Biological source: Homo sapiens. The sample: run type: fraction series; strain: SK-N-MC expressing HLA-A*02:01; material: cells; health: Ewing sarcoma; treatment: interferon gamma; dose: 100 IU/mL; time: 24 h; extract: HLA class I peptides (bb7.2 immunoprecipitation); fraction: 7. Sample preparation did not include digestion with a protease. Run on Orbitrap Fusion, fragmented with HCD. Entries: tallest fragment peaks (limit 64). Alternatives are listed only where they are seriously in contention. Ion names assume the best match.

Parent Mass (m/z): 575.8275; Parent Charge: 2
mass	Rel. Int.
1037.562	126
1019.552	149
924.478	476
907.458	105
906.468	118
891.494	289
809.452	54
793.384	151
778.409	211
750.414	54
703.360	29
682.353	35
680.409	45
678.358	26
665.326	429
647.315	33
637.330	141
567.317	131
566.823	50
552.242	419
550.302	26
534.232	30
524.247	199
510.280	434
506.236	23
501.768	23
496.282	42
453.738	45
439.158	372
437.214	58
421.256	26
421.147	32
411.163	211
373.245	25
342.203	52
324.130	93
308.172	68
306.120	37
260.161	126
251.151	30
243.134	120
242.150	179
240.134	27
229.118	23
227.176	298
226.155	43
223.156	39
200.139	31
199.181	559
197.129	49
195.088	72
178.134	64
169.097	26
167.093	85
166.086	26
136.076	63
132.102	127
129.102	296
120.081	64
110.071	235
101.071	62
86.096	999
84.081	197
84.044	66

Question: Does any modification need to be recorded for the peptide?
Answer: Negative.

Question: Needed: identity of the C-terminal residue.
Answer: Residue: leucine or isoleucine (L/I).

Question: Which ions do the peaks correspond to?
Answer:
132.102	y1
260.161	y2
373.245	y3
680.409	y6
809.452	y7
924.478	y8
1037.562	y9
227.176	b2
342.203	b3
665.326	b6
778.409	b7
891.494	b8
1019.552	b9
510.280	b9²⁺
242.150	y2-H2O
243.134	y2-NH3
906.468	y8-H2O
907.458	y8-NH3
453.738	y8-H2O²⁺
647.315	b6-H2O
501.768	b9-NH3²⁺
199.181	a2
637.330	a6
750.414	a7
566.823	p-H2O²⁺
567.317	p-NH3²⁺
167.093	internal GH-CO
195.088	internal GH
223.156	internal HI-CO
229.118	internal LD
251.151	internal HI
306.120	internal EGH-H2O
308.172	internal GHI
324.130	internal EGH
421.256	internal GHIL
437.214	internal EGHI
439.158	internal DEGH
84.044	immonium E-H2O
86.096	immonium L/I
101.071	immonium Q
110.071	immonium H

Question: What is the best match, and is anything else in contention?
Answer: ILDEGHILQL (very strong, 99%)

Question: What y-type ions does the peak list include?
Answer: y1, y2, y3, y6, y7, y8 and y9.

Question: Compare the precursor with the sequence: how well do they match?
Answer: The theoretical m/z is 575.8270, which gives an error of +0.9 ppm.